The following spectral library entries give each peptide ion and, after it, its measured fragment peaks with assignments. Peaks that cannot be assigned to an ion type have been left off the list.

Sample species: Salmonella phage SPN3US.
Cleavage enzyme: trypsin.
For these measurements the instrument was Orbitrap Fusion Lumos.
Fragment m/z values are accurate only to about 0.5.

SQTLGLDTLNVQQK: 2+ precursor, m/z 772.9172
(147.11 18) [y1]
(199.17 13) [b2-NH3]
(216.12 100) [b2]
(257.18 17) [y2-H2O]
(275.27 33) [y2]
(299.20 90) [b3-H2O]
(317.19 68) [b3]
(385.24 28) [y3-H2O]
(386.25 35) [y3-NH3]
(403.33 33) [y3]
(412.30 27) [b4-H2O]
(502.29 23) [y4]
(572.33 10) [a6]
(599.35 10) [y5-NH3]
(616.38 41) [y5]
(729.46 18) [y6]
(830.49 40) [y7]
(945.54 58) [y8]
(1058.62 23) [y9]
(1115.59 82) [y10]
(1116.55 13) [y10 iso1]
(1228.73 12) [y11]
(1329.75 16) [y12]
Match probability: 99%